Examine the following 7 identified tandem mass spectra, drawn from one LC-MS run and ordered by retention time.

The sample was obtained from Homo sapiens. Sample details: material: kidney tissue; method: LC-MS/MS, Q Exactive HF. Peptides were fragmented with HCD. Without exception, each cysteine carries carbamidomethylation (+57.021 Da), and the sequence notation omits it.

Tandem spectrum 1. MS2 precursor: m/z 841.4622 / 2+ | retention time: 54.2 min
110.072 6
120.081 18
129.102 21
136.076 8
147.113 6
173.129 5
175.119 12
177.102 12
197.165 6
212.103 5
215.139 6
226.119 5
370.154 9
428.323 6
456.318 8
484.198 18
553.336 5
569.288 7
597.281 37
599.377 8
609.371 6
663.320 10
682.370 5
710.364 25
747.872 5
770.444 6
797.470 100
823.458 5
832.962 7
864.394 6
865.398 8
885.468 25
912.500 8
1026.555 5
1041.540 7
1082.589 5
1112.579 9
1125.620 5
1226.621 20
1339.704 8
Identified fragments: 175.119: y1 +R, 797.470: y7, 912.500: y8 +D, 1041.540: y9 +E, 1112.579: y10 +A, 1226.621: y11 +N, 1339.704: y12 +I, 456.318: b4, 770.444: b7 +NAE, 885.468: b8 +D, 553.336: b5-17, 428.323: a4, 832.962: precursor-17^2, 215.139: int(TL)
Leading candidate: KTLINAEDPPMVVVR [90%]

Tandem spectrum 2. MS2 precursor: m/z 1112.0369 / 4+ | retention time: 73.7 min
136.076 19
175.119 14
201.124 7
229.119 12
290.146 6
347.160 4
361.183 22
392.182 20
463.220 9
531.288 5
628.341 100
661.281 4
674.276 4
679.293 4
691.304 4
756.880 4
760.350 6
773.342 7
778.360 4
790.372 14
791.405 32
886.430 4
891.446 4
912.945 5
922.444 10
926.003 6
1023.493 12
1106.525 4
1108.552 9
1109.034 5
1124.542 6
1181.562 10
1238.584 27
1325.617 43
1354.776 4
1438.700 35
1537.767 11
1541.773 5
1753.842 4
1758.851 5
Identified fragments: 175.119: y1 +R, 290.146: y2 +D, 361.183: y3 +A, 531.288: y5 +GI, 628.341: y6 +P, 791.405: y7 +Y, 922.444: y8 +M, 1023.493: y9 +T, 1124.542: y10 +T, 1181.562: y11 +G, 1238.584: y12 +G, 1325.617: y13 +S, 1438.700: y14 +L, 1537.767: y15 +V, 1106.525: y10-18, 1753.842: b31-17^2, 201.124: int(SI), 229.119: int(DI), 392.182: int(DLY), 463.220: int(DLYA), 136.076: immonium Y
Leading candidate: (+42.01)-IHETTFNSIMKCDVDIRKDLYANTVLSGGTTMYPGIADR [90%]

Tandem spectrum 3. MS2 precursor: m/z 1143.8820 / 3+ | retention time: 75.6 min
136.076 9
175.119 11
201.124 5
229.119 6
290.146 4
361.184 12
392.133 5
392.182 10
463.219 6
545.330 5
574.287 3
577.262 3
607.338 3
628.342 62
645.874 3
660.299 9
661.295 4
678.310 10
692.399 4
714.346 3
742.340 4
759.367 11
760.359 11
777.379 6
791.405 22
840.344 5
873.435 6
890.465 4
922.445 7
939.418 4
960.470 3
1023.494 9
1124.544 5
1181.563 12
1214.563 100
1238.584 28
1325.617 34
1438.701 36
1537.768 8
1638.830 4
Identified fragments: 175.119: y1 +R, 290.146: y2 +D, 361.184: y3 +A, 628.342: y6 +PGI, 791.405: y7 +Y, 922.445: y8 +M, 1023.494: y9 +T, 1124.544: y10 +T, 1181.563: y11 +G, 1238.584: y12 +G, 1325.617: y13 +S, 1438.701: y14 +L, 1537.768: y15 +V, 201.124: int(LS), 229.119: int(DI), 392.182: int(DLY), 463.219: int(DLYA), 136.076: immonium Y
Leading candidate: (+42.01)-MKCDIDIRKDLYANNVLSGGTTMYPGIADR [90%]

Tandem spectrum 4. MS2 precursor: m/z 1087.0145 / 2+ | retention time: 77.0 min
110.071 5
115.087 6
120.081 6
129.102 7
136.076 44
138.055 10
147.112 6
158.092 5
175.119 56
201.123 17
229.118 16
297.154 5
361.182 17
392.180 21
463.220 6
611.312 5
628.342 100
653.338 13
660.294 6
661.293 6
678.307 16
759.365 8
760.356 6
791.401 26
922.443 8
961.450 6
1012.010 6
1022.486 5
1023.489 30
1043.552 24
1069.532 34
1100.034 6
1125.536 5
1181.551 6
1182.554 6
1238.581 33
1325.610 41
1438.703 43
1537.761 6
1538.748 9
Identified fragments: 175.119: y1 +R, 361.182: y3 +AD, 628.342: y6 +PGI, 791.401: y7 +Y, 922.443: y8 +M, 1023.489: y9 +T, 1181.551: y11 +GT, 1238.581: y12 +G, 1325.610: y13 +S, 158.092: y1-17, 611.312: y6-17, 136.076: immonium Y, 1182.554: y11 13C
Leading candidate: (+42.01)-LYANNVMSGGTTMYPGIADR [90%]

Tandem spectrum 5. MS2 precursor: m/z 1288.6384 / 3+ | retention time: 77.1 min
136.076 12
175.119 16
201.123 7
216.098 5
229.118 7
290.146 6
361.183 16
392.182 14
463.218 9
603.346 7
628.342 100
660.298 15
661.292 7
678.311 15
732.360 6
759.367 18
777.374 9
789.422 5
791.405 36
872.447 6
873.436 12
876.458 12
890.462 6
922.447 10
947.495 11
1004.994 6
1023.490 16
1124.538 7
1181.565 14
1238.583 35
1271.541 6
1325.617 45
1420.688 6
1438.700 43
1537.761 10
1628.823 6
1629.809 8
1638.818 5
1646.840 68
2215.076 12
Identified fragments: 175.119: y1 +R, 290.146: y2 +D, 361.183: y3 +A, 628.342: y6 +PGI, 791.405: y7 +Y, 922.447: y8 +M, 1023.490: y9 +T, 1124.538: y10 +T, 1181.565: y11 +G, 1238.583: y12 +G, 1325.617: y13 +S, 1438.700: y14 +L, 1537.761: y15 +V, 1638.818: y16 +T, 2215.076: y21, 1420.688: y14-18, 201.123: int(SI), 216.098: int(NT), 229.118: int(DI), 392.182: int(DLY), 463.218: int(DLYA), 136.076: immonium Y
Leading candidate: (+42.01)-FNSIMKCDVDIRKDLYANTVLSGGTTMYPGIADR [90%]

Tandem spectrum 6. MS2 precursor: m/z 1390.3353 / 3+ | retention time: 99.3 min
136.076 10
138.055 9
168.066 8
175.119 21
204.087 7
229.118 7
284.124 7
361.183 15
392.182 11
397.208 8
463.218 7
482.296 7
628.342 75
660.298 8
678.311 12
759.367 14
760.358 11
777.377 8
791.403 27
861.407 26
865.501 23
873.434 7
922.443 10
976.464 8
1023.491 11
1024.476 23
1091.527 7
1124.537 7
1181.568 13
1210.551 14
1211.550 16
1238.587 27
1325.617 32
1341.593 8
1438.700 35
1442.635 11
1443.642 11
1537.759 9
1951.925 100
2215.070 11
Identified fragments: 175.119: y1 +R, 361.183: y3 +AD, 628.342: y6 +PGI, 791.403: y7 +Y, 922.443: y8 +M, 1023.491: y9 +T, 1124.537: y10 +T, 1181.568: y11 +G, 1238.587: y12 +G, 1325.617: y13 +S, 1438.700: y14 +L, 1537.759: y15 +V, 2215.070: y21, 1442.635: b12, 229.118: int(DI), 392.182: int(DLY), 463.218: int(DLYA), 136.076: immonium Y, 1443.642: b12 13C
Leading candidate: ETTFNSIM(+15.99)KCDVDIRKDLYANTVLSGGTTMYPGIADR [90%]

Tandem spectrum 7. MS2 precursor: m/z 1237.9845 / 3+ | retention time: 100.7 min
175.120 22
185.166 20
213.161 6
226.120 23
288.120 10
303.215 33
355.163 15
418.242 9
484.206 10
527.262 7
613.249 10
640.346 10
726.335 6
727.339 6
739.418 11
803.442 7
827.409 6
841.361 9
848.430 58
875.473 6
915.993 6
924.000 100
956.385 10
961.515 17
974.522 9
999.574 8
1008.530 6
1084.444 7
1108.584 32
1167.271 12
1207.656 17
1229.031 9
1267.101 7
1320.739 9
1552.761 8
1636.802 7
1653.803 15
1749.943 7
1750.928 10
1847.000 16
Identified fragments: 175.120: y1 +R, 303.215: y2 +K, 418.242: y3 +D, 848.430: y7, 961.515: y8 +L, 1108.584: y9 +F, 1207.656: y10 +V, 1320.739: y11 +L, 1749.943: y15, 875.473: y15^2, 1847.000: y16 +P, 924.000: y16^2, 974.522: y17^2 +T, 1167.271: y30^3, 213.161: b2 +LV, 185.166: a2, 226.120: int(PQ), 355.163: int(PQE), 484.206: int(PQEE), 527.262: int(PPGFQ), 613.249: int(PQEEE), 640.346: int(PPGFQL), 726.335: int(PQEEEL)
Leading candidate: LVPQEEELDDQKIQVTPPGFQLVFLPFADDKR [90%]